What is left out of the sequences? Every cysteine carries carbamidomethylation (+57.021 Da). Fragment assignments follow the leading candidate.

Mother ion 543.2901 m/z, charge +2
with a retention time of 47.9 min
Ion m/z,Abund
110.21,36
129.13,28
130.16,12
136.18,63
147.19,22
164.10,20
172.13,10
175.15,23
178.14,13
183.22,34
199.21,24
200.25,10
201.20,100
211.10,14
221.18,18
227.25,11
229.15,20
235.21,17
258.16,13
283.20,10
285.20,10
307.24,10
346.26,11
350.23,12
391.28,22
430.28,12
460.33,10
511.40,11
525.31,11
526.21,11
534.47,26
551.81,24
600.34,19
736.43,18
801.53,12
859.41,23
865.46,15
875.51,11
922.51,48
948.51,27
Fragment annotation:
* 922.51 = y8+
* 110.21 = immonium H
* 534.47 = precursor-H2O++
* 175.15 = y1+
* 164.10 = b1+
* 736.43 = y6+
* 221.18 = b2+
* 865.46 = y7+
* 350.23 = b3+
* 460.33 = y4+
Proposed peptide: [Delta:H(2)C(2)]-HGEYLATLR
Reliability: leaning
Neutral mass: 1084.566 Da

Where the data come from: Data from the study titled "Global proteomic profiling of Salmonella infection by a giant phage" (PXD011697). Origin (species): Salmonella phage SPN3US. Sample details: material: cells; medium: M9CA medium with glucose. The proteins had been digested by trypsin. Measured on Orbitrap Fusion Lumos. Expect fragment mass errors of up to 0.5 m/z.